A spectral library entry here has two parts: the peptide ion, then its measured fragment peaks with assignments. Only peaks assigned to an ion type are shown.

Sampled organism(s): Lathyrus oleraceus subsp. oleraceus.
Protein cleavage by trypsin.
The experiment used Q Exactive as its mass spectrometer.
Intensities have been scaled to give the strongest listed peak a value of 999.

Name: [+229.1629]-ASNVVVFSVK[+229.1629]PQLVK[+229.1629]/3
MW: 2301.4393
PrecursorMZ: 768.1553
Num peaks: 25
120.08 100 Imm-F
230.17 999 tag ion
273.21 84 a1
301.15 27 SNV internal
301.21 119 b1
339.20 57 PQL internal
376.27 263 y1
388.24 68 b2
400.22 25 SNVV internal
457.33 26 y2-H2O
474.29 41 a3
475.34 161 y2
502.28 215 b3
544.37 34 SVK[+229.1629] internal
573.35 112 a4
585.90 37 y6(2+)
588.43 95 y3
601.35 314 b4
696.46 34 K[+229.1629]PQL internal
700.42 308 b5
799.49 116 b6
813.54 387 y5
946.56 46 b7
1015.58 44 b8-H2O
1489.91 99 b10
Conf.: near certain, 99%

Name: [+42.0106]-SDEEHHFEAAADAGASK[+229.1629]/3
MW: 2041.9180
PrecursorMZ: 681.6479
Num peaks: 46
110.07 334 Imm-H
115.09 38 AA-CO internal
120.08 385 Imm-F
143.08 70 AA internal
159.08 78 AS internal
187.07 77 AD internal
227.07 152 b2-H2O
230.17 306 tag ion
244.09 46 DAG internal
245.08 158 b2
247.13 36 HH-CO internal
257.14 38 HF-CO internal
258.11 69 AAD internal
267.11 41 EH internal
275.13 67 HH internal
277.12 40 FE internal
285.13 89 HF internal
348.16 40 FEA internal
356.11 33 b3-H2O
374.12 72 b3
376.28 307 y1
463.31 639 y2
485.21 45 HFEA internal
533.21 30 EEHH internal
534.35 240 y3
551.24 41 EHHF internal
591.37 607 y4
612.23 49 a5
622.21 50 b5-H2O
640.22 338 b5
662.40 195 y5
749.28 144 a6
759.27 76 b6-H2O
777.28 565 b6
777.43 113 y6
848.47 54 y7
896.35 249 a7
906.34 54 b7-H2O
924.35 394 b7
1025.40 278 a8
1035.38 82 b8-H2O
1053.39 999 b8
1106.42 92 b9-H2O
1124.43 702 b9
1195.47 152 b10
1381.53 69 b12
Conf.: near certain, 99%